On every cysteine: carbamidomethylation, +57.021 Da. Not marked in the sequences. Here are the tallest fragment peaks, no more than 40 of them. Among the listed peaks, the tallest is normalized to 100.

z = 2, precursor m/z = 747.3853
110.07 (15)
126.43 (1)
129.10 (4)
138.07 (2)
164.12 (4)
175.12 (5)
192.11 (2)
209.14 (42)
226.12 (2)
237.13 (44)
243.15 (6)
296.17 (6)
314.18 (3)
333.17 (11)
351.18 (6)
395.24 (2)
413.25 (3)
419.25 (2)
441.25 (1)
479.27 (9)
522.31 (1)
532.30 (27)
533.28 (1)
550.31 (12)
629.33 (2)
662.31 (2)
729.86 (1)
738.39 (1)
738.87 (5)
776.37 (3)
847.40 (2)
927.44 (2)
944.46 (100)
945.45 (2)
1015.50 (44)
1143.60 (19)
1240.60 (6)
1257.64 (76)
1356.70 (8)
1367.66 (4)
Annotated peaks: 175.12 (y1) | 209.14 (a2) | 237.13 (b2) | 243.15 (internal NK) | 314.18 (internal NKA) | 333.17 (b3-H2O) | 351.18 (b3) | 413.25 (internal VNKA) | 419.25 (y3) | 479.27 (b4) | 532.30 (b5-H2O) | 533.28 (b5-NH3) | 550.31 (b5) | 629.33 (y12²⁺) | 738.39 (parent-H2O²⁺) | 738.87 (parent-NH3²⁺) | 776.37 (y7) | 847.40 (y8) | 927.44 (y9-NH3) | 944.46 (y9) | 1015.50 (y10) | 1143.60 (y11) | 1240.60 (y12-NH3) | 1257.64 (y12) | 1356.70 (y13)
Peptide matches:
#1 HVNKAPANGGELMR (99%)
Modifications: none
Molecular formula: C62H104N22O19S
Theoretical neutral mass: 1492.7569 Da
Share of listed intensity explained: 90%
Bond coverage: 9 of 13
From protein: Fimbrin (SMACR_06170, A0A8S8ZRL9)
Residues whose order the peaks leave open: N8-E11, L12-M13

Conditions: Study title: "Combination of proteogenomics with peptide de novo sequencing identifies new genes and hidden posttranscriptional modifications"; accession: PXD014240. The sample was obtained from Sordaria macrospora. The sample: strain: R19027 (wild type); genotype: wild type; genome: PRJNA391581; material: mycelium; time: 7 days; medium: BMM liquid medium; method: trypsin digestion, pH 8. The enzyme used for digestion was trypsin.